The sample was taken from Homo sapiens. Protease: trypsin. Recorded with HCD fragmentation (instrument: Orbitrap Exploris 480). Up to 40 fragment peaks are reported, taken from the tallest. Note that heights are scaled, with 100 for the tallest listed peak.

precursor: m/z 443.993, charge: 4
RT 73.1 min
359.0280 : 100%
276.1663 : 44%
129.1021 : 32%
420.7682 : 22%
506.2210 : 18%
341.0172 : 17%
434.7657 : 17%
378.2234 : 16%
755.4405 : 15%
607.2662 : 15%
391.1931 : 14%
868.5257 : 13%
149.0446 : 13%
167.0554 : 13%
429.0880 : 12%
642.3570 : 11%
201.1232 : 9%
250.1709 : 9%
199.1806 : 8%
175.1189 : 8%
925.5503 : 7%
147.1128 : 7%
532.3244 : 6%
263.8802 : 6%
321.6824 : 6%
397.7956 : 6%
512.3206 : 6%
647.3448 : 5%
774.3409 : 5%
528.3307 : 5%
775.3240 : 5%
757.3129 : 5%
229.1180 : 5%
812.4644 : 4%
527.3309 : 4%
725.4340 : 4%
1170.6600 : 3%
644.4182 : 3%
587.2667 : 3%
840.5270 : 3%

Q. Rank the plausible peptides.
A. RKEIDLLLGQTDDTR (99%)

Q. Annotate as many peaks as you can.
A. 276.1663 is y2, 506.2210 is y4, 434.7657 is b7++, 378.2234 is b6++, 755.4405 is b6, 607.2662 is y5, 391.1931 is y3, 868.5257 is b7, 642.3570 is b5, 175.1189 is y1, 321.6824 is b5++, 774.3409 is y7-H2O, 775.3240 is y7-NH3, 527.3309 is b4, 840.5270 is a7

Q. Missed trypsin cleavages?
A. n = 2; after R1 and K2.

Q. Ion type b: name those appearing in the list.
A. b4, b5, b6 and b7.

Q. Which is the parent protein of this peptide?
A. U5 small nuclear ribonucleoprotein 200 kDa helicase (SNRNP200, O75643), residues 154 to 168.

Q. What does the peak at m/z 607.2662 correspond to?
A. Ion y5 is the peak at m/z 607.2662: the last 5 residues (TDDTR), charge 1+.